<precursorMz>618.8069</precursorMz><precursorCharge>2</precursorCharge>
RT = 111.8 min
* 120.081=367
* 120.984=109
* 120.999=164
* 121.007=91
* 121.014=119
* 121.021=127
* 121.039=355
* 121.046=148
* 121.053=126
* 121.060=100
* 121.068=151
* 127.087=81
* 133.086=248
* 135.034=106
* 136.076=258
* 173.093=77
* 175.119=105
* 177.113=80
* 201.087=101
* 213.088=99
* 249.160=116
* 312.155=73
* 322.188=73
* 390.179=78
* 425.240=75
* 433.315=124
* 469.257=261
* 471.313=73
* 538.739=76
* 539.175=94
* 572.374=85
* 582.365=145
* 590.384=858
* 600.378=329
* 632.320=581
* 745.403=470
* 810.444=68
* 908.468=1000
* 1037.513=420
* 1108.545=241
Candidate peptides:
1. GAAEYLYFFR (confidence 99%)
Explained intensity: 48%
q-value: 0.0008
Protein: Eukaryotic translation initiation factor 3 subunit E (EIF3E, P60228)
Residues: 146-155
Stretches of unproven order: G1-A2
Fragment matches: y6 at 908.468 | y4 at 632.320 | y5 at 745.403 | y7 at 1037.513 | Imm-F at 120.081 | y3 at 469.257 | Imm-Y at 136.076 | y8 at 1108.545 | y1 at 175.119 | internal AE at 201.087 | internal AE-CO at 173.093 | y2 at 322.188

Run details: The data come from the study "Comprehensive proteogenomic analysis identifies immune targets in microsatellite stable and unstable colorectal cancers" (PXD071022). The sample was sourced from Homo sapiens. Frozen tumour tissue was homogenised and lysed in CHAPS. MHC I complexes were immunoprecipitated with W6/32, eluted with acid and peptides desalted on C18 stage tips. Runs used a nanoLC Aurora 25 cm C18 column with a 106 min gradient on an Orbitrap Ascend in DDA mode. The peptides were analyzed without enzymatic digestion. Data acquired on Orbitrap Ascend.